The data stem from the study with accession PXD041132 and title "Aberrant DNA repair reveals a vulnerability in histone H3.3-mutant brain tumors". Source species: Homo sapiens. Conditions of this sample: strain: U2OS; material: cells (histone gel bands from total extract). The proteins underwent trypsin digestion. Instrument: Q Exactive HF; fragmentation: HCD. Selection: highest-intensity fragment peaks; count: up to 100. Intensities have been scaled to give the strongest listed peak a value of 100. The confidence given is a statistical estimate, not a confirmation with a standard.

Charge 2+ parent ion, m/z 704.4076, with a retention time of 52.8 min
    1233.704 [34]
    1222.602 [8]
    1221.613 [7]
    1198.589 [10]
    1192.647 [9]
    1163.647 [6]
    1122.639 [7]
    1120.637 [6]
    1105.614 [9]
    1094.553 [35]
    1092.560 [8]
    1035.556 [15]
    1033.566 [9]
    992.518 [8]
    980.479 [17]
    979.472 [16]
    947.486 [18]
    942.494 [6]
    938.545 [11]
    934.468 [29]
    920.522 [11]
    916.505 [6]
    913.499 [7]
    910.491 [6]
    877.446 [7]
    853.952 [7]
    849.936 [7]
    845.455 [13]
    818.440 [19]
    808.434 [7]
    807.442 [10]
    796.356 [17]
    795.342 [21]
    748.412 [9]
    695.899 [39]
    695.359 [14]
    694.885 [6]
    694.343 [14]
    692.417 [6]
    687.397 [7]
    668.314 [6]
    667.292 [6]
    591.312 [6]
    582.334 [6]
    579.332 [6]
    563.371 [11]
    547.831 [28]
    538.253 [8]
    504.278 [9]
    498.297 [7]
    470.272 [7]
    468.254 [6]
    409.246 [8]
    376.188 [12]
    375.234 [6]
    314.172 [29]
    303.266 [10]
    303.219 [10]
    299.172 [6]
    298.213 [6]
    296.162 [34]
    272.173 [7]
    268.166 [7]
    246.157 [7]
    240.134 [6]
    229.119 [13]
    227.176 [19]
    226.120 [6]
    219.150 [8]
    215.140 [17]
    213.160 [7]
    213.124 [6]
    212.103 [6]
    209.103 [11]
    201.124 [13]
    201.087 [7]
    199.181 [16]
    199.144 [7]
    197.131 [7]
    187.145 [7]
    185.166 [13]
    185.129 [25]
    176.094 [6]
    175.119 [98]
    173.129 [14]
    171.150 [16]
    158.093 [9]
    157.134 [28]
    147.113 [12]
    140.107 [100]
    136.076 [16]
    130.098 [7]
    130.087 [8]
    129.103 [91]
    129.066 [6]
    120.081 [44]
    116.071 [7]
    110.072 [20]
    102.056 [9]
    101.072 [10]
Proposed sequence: VVDRFVEFLKR
Conf.: confident, 99%
Modifications: none; Formula: C66H106N18O16; Calculated mass: 1406.8034 Da; Mass error: -2.0 ppm; Cleavages seen: 8 of 10; Protein's organism: Homo sapiens; Precursor neutral mass: 1406.801 Da
Peak assignments: imm(E) (102.056), imm(F) (120.081), y1-NH3 (158.093), a2 (171.150), y1 (175.119), b2 (199.144), b3-H2O (296.162), y2 (303.219), b3 (314.172), int FVE (376.188), b4 (470.272), y8^2+ (547.831), y4 (563.371), y5 (692.417), p-NH3^2+ (695.899), b7 (845.455), y7-H2O (920.522), y7 (938.545), b8 (992.518), b9 (1105.614), y9-NH3 (1192.647), b10 (1233.704)